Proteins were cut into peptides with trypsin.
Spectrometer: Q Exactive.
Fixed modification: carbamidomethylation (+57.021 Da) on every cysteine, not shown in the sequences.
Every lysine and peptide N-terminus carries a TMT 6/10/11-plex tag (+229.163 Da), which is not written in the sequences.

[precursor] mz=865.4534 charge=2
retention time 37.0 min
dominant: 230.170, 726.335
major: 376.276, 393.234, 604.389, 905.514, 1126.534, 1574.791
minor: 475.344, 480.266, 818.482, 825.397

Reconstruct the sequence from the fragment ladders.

The precursor sits at m/z 865.4534 with charge 2+, so the neutral mass is 1728.892 Da.

y series read C-terminus first; origin at water plus a proton (19.018):
y1 376.276: +357.258 = K(+229.16)
y2 475.344: +99.068 = V
y3 604.389: +129.045 = E
y5 818.482: +214.093 = perhaps D + V (order unknown)
y6 905.514: +87.032 = S
Last y -> MH+ (whole peptide): 824.39 = a stretch that the mass alone does not identify

b ions in order from the N-terminus, measured from a proton (1.007):
b1 393.234: +392.227 = Y with the terminal +229.16
b2 480.266: +87.032 = S
b4 726.335: +246.069 = perhaps D + M (order unknown)
b5 825.397: +99.062 = V
b(n) 1126.534: +301.137 = a stretch that the mass alone does not identify
The whole peptide (MH+ - H2O) lies 585.35 above the last b ion, matching a stretch that the mass alone does not identify

Combined: YS[gap 246.069]VS[gap 214.093]EVK. These steps give only the mass of each gap.

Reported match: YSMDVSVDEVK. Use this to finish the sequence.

The gap of 246.069 is MD, calculated 246.067.
The gap of 214.093 is VD, calculated 214.095.
Peptide mass: 1728.901 Da (calculated).

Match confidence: 99%
Assigned peaks:
cleaved tag 230.170
b4 726.335
y1 376.276
y3 604.389
b8 1126.534
y6 905.514
b1 393.234
b2 480.266
b5 825.397
y5 818.482
y2 475.344